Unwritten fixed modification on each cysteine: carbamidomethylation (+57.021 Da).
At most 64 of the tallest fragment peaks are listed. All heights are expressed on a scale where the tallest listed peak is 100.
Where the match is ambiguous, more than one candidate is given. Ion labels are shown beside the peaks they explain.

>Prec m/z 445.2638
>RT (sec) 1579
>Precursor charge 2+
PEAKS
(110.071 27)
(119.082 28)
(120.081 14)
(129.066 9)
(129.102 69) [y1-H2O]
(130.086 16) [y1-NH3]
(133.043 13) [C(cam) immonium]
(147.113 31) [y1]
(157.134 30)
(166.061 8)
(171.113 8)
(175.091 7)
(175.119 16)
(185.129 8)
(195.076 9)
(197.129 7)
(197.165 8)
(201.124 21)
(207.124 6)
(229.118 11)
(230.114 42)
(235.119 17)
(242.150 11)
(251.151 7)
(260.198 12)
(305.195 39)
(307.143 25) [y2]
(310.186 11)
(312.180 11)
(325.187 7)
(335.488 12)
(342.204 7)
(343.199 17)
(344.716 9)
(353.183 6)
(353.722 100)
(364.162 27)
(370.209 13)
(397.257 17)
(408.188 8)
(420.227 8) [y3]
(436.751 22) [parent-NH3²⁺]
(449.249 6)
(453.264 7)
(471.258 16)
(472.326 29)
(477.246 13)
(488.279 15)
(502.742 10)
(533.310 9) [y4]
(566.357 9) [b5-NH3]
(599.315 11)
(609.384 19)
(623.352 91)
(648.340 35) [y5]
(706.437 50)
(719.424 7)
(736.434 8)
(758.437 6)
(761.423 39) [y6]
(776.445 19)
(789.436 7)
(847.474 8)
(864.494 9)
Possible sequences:
* KLDLLCK, probability 0.99
Mods: only the fixed ones
Formula: C39H72N10O11S
Precursor mass error: +3.1 ppm
Matched intensity: 23%
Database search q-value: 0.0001
Protein: WD repeat-containing protein 41 (Wdr41, Q3UDP0)
Protein positions: 161-167
Precursor neutral mass: 888.513 Da
Order not fixed by the main ion series: none
Probably co-isolated: TQIQQLPEHIK/3 at m/z 445.59, with b2 230.114, y2 260.198, b3 343.199, y3 397.257, b4 471.258, b5 599.315, y5 623.352, y6 736.434, y7 864.494

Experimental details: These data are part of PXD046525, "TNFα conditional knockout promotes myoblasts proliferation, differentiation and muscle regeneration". Species: Mus musculus. The study asks how loss of TNFα in muscle affects myoblast differentiation and which proteins in the TNFα pathway change. Primary myoblasts from floxed control and TNFα conditional knockout mice were differentiated for 2 days, and their nuclear and cytoplasmic proteins were profiled separately. Nuclear/cytoplasmic protein kit extraction, sonication, acetone precipitation, trypsin digestion, DTT/IAA; nanoLC (EASY-nLC 1200, 25 cm C18, 90 min gradient) on Orbitrap Exploris 480 with FAIMS (-45/-65 V), DDA top-25 HCD. Experimental condition: material: primary myoblasts; genotype: floxed control (Tnf flox); time: 2 days differentiation; extract: cytoplasmic protein fraction. The enzyme used for digestion was trypsin. Fragmentation: HCD; instrument: Orbitrap Exploris 480.